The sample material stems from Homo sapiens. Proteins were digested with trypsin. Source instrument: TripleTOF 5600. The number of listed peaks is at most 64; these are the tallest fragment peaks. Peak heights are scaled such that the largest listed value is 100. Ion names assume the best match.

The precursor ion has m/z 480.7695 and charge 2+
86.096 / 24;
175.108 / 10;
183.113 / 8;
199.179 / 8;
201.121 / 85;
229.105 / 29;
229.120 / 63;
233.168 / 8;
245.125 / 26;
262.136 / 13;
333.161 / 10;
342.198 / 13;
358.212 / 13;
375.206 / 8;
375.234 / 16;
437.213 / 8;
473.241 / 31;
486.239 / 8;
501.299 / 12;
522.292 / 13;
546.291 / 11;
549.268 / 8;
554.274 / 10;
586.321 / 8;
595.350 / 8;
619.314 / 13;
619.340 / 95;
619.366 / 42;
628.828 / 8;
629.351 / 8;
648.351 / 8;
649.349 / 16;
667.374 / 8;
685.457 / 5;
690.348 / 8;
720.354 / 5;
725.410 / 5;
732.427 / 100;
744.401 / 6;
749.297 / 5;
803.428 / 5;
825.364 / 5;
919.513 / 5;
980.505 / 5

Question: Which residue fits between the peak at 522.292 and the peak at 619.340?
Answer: Taking the difference yields 97.048, in agreement with proline (P), residue mass 97.053.

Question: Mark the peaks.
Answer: y2 (262.14) | y4 (522.29) | y5 (619.34) | y6 (732.43) | b2 (229.12) | b3 (342.20) | b5 (586.32) | a2 (201.12) | int(PF) (245.13) | int(IPF) (358.21) | L/I immonium (86.10)

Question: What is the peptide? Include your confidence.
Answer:
  DIIPFIDK (prob. 0.95)

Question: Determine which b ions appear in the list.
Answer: b2, b3 and b5.